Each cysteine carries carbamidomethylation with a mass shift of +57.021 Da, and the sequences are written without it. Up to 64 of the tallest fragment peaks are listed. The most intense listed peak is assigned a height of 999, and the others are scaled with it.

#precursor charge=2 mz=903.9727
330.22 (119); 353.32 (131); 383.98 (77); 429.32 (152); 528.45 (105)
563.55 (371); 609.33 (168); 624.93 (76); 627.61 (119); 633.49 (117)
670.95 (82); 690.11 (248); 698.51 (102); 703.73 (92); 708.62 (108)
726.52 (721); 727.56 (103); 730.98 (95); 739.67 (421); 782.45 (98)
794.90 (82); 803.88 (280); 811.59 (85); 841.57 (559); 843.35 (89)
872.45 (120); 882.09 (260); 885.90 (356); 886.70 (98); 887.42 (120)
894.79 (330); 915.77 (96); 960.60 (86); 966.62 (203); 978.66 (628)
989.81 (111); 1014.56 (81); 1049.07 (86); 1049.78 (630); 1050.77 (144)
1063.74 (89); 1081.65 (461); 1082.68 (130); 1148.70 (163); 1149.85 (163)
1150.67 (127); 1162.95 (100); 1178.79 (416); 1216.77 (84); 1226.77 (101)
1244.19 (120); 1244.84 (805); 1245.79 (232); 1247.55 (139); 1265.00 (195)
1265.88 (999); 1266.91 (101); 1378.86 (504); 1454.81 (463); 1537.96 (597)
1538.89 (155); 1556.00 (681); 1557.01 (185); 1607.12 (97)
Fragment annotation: b3 (330.22), y3 (353.32), b4 (429.32), y5 (563.55), y11++ (633.49), y12++ (690.11), y6-H2O (708.62), y6 (726.52), y6 isotope (727.56), y13++ (739.67), b8-H2O (811.59), y7 (841.57), prec-H2O++ (894.79), y8-H2O (960.60), b9 (966.62), y8 (978.66), y9 (1049.78), y9 isotope (1050.77), b10-H2O (1063.74), b10 (1081.65), b10 isotope (1082.68), y10 (1178.79), a11 (1216.77), b11-H2O (1226.77), b11 (1244.84), b11 isotope (1245.79), y11 (1265.88), y11 isotope (1266.91), y12 (1378.86), b13 (1454.81), b14-H2O (1537.96), b14-H2O isotope (1538.89), b14 (1556.00), b14 isotope (1557.01)
Likeliest peptide: SIEVISEAHDYPITPK[Label:13C(6)15N(2)] 99%
PTMs: a heavy SILAC label on K16
Chemical formula: C75[13C]6H127N17[15N]2O27
Precursor error: +1.0 ppm
Intensity explained: 74%
Cleavages seen: 11 of 15
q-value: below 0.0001
From protein: Asparagine--tRNA ligase (asnS, A6QH05)
Residues: 91-106
Taxon: Staphylococcus aureus
Measured neutral mass: 1805.931 Da
Stretches of unproven order: S1-E3, P12-I13, P15-K16

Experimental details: Sample: Staphylococcus aureus subsp. aureus str. Newman. Proteins were proteolysed with trypsin. The fragments were produced by CID. Low-resolution MS/MS; allow 0.5 m/z on fragment masses.